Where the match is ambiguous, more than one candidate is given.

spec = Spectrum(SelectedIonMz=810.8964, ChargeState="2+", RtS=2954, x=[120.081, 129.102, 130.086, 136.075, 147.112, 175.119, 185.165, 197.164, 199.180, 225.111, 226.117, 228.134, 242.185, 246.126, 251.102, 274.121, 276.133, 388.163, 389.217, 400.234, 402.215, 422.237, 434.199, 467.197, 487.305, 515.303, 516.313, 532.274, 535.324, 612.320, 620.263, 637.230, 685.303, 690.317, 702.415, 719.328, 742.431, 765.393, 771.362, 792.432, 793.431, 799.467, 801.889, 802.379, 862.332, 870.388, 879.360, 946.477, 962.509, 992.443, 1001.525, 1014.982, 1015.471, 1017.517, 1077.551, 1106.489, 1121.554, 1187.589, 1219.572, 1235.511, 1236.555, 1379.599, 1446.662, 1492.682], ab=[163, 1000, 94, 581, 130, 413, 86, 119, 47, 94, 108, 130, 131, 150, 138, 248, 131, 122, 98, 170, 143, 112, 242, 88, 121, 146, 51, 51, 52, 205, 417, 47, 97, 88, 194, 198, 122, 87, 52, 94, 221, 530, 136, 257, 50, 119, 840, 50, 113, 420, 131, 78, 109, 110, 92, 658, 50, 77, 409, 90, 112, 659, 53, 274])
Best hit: KLC(cam)LNIC(cam)VGESGDR
Conf.: firm, 99%
Next best: none
Modifications: carbamidomethylation on C3 and carbamidomethylation on C7; Calculated monoisotopic mass: 1619.7760 Da; Backbone bonds with an ion: 10 of 13; Observed mass: 1619.778 Da; Order not fixed by the main ion series: G9-E10, S11-D13
Matched peaks:
879.36 y8
1379.60 y12
1106.49 y10
992.44 y9
620.26 y6
175.12 y1
1219.57 y11
1492.68 y13
802.38 parent-NH3++
274.12 int LC(cam)
434.20 y4
612.32 b5-NH3
719.33 y7
246.13 int LC(cam)-CO
515.30 b4
402.22 b3
801.89 parent-H2O++
1001.53 b8
242.19 b2
228.13 int LN
742.43 b6
388.16 int C(cam)LN
487.31 a4
1187.59 b10
1446.66 b13
862.33 y8-NH3

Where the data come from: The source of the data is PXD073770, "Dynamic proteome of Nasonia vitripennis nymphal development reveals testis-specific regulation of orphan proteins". The sample was taken from Nasonia vitripennis. Protease used: trypsin. These spectra were measured on Q Exactive HF.